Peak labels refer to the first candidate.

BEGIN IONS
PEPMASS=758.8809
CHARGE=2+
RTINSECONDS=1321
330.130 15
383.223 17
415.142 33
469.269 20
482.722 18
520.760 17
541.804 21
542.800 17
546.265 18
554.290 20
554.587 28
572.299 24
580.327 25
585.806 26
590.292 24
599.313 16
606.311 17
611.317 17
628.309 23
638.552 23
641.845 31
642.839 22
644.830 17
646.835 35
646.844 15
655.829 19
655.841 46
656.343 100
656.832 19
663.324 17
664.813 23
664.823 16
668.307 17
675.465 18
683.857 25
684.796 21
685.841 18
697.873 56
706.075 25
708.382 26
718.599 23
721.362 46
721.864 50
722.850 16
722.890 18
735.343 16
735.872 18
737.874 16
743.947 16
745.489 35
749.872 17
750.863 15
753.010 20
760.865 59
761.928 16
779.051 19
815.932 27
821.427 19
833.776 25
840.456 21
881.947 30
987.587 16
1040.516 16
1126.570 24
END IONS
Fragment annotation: 330.130 a3; 415.142 b4; 542.800 y11-18^2; 580.327 y12^2; 590.292 b12-18^2; 599.313 b12^2; 644.830 y13^2; 646.835 b13-18^2; 655.841 b13^2; 668.307 b6; 721.362 y8; 749.872 precursor-18^2; 1126.570 b11
Match: (ac)-ADEGPRKGSVSALMG
Est. probability: 0.99
Modified residues: acetylation on the N-terminus | Matched intensity: 21% | Backbone bonds with an ion: 8 of 14 | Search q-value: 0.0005 | Protein: Cullin-4A (Cul4a, Q3TCH7) | Taxon: Mus musculus | Residues whose order the peaks leave open: A1-D2, P5-R6, G8-S11, M14-G15

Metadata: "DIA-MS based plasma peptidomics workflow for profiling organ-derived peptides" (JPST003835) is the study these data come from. The biological material was derived from Mus musculus. Conditions of this sample: material: liver; extract: endogenous peptide extract. Protease: none. Data acquired on timsTOF HT.